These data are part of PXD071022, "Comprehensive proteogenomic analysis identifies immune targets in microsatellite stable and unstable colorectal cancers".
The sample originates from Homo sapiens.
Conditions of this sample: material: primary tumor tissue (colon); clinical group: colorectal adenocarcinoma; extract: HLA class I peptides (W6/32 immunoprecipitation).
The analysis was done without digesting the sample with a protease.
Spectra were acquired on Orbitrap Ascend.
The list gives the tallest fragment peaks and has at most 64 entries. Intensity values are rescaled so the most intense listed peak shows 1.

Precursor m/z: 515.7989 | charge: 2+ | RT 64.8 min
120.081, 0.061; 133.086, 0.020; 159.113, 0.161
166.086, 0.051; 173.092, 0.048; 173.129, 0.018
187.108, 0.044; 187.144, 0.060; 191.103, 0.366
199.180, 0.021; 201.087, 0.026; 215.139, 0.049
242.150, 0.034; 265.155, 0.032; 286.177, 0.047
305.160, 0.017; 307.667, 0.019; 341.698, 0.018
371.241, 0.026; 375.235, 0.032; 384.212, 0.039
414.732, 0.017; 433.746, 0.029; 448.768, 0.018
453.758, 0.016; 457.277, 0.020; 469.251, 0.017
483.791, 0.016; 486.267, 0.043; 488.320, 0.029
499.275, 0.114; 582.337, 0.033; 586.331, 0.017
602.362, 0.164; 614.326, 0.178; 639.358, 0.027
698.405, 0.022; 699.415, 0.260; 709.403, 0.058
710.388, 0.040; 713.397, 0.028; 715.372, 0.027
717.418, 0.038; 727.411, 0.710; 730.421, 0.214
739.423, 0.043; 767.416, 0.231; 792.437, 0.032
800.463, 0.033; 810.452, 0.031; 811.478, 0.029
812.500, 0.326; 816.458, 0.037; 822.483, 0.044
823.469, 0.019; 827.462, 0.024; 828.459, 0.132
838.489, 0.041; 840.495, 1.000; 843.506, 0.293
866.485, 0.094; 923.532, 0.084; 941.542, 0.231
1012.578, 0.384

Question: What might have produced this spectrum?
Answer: TLRDQLLTA
Confidence: firm

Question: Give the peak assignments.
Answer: b7 (840.50) | b6 (727.41) | y2 (191.10) | a7 (812.50) | a6 (699.42) | b8 (941.54) | b5 (614.33) | b8-H2O (923.53) | a2 (187.14) | b6-H2O (709.40) | b2 (215.14) | y2-H2O (173.09) | y3-H2O (286.18) | b7-H2O (822.48) | b4 (486.27) | b6-NH3 (710.39) | y7 (816.46) | internal-QL (242.15) | b3 (371.24) | b7-NH3 (823.47) | b5++ (307.67) | a5 (586.33)
Probably co-isolated: RPSQLGQVF (2+), giving y1 (166.09) | y2 (265.16) | b4 (469.25) | b5 (582.34) | b6 (639.36) | b7 (767.42) | b8 (866.49)